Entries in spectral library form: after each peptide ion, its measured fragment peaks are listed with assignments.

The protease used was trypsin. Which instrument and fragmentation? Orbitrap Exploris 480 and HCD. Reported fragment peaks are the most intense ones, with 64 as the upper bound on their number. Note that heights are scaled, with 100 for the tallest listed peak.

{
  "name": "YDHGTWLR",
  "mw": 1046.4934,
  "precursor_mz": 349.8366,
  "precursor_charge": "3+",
  "mz": [120.081, 129.102, 130.065, 132.081, 136.062, 136.076, 143.118, 144.081, 147.044, 147.113, 156.114, 157.133, 158.093, 159.092, 166.061, 170.061, 175.119, 175.138, 177.103, 185.129, 187.145, 192.103, 194.585, 195.088, 208.582, 225.099, 228.980, 229.131, 235.082, 236.066, 249.163, 253.093, 253.166, 265.113, 271.175, 286.123, 288.202, 288.241, 310.113, 327.144, 358.149, 366.658, 373.208, 376.203, 385.208, 387.273, 393.150, 417.245, 417.739, 422.707, 424.712, 425.203, 433.717, 442.721, 474.280, 486.290, 515.330, 575.333, 587.335, 601.372, 614.338, 632.351, 677.359, 678.369],
  "i": [7, 5, 7, 3, 3, 100, 3, 2, 9, 4, 3, 9, 5, 21, 3, 4, 39, 3, 2, 2, 5, 3, 2, 4, 3, 11, 8, 7, 3, 8, 3, 31, 4, 3, 7, 3, 38, 2, 2, 4, 3, 3, 11, 4, 11, 3, 3, 2, 3, 4, 2, 7, 8, 10, 37, 3, 9, 6, 3, 3, 8, 28, 3, 3],
  "ion": ["", "", "", "", "", "immonium Y", "", "", "", "", "", "", "y1-NH3", "immonium W", "", "", "y1", "", "", "", "", "", "", "HG internal", "b3^2+", "DH-CO internal", "", "y3-NH3^2+", "", "", "", "DH internal", "", "", "y2-NH3", "", "y2", "", "DHG internal", "", "", "", "", "y6-H2O^2+", "y6^2+", "", "", "", "", "", "", "", "y7-H2O^2+", "y7^2+", "y3", "", "", "y4", "", "", "y5-H2O", "y5", "", ""]
}
Confidence in the match: very likely